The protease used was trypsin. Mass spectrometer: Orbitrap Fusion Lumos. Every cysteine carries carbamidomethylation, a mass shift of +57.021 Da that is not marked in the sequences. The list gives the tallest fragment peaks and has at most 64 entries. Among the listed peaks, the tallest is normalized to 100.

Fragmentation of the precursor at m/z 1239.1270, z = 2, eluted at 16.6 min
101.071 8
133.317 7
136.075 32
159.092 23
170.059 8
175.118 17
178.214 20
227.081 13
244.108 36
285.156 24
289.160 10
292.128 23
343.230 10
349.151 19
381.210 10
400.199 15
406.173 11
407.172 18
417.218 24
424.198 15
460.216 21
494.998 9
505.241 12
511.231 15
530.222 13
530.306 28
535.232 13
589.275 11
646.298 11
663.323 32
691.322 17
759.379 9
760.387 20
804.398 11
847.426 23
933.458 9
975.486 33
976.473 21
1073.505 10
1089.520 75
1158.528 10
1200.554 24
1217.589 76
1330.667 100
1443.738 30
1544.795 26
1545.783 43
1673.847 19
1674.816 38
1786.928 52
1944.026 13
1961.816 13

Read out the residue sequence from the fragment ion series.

At charge 2+, a precursor m/z of 1239.1270 gives a neutral mass of 2476.239 Da.

y ions: C-terminus first, starting mass water plus a proton (19.018):
y1 175.118: +156.100 = R
y2 289.160: +114.042 = N
y3 417.218: +128.058 = Q
y4 530.306: +113.088 = L/I
y6 760.387: +230.081 = maybe E + T; order not shown
y7 847.426: +87.039 = S
y? 975.486: +128.060 = maybe Q, or A + G; order not shown
y? 1089.520: +114.034 = N
y? 1217.589: +128.069 = Q
y? 1330.667: +113.078 = L/I
y? 1443.738: +113.071 = L/I
y? 1544.795: +101.057 = T
y? 1673.847: +129.052 = E
y? 1786.928: +113.081 = L/I
What is left from the last y ion to MH+: 690.32 = a gap of unknown composition

b ions in order from the N-terminus, measured from a proton (1.007):
b2 244.108: +243.101 = maybe D + Q, or E + N, or G + W; order not shown
b3 407.172: +163.064 = Y
b4 535.232: +128.060 = Q
b? 691.322: +156.090 = maybe R, or G + V; order not shown
b? 804.398: +113.076 = L/I
b? 933.458: +129.060 = E

The steps fix (243.101 Da)YQ(156.090 Da)LETLLQN(128.060 Da)S(230.081 Da)LQNR, where a mass stands for residues that they leave open. Read L as L or I.

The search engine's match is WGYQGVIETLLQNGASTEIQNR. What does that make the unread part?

The gap of 243.101 is WG, calculated 243.101.
The gap of 156.090 is GV, calculated 156.090.
The gap of 128.060 is GA, calculated 128.059.
The gap of 230.081 is TE, calculated 230.090.
Whole peptide: calculated 2476.235 Da, measured 2476.239.

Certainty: confident
Fragment annotation: 175.118 is y1 | 289.160 is y2 | 417.218 is y3 | 530.306 is y4 | 760.387 is y6 | 847.426 is y7 | 975.486 is y9 | 1089.520 is y10 | 1217.589 is y11 | 1330.667 is y12 | 1443.738 is y13 | 1544.795 is y14 | 1673.847 is y15 | 1786.928 is y16 | 244.108 is b2 | 407.172 is b3 | 535.232 is b4 | 691.322 is b6 | 804.398 is b7 | 933.458 is b8 | 400.199 is y3-NH3 | 1200.554 is y11-NH3 | 663.323 is a6 | 285.156 is int(QGV) | 292.128 is int(YQ) | 349.151 is int(GYQ) | 406.173 is int(GYQG) | 101.071 is imm(Q) | 136.075 is imm(Y) | 159.092 is imm(W)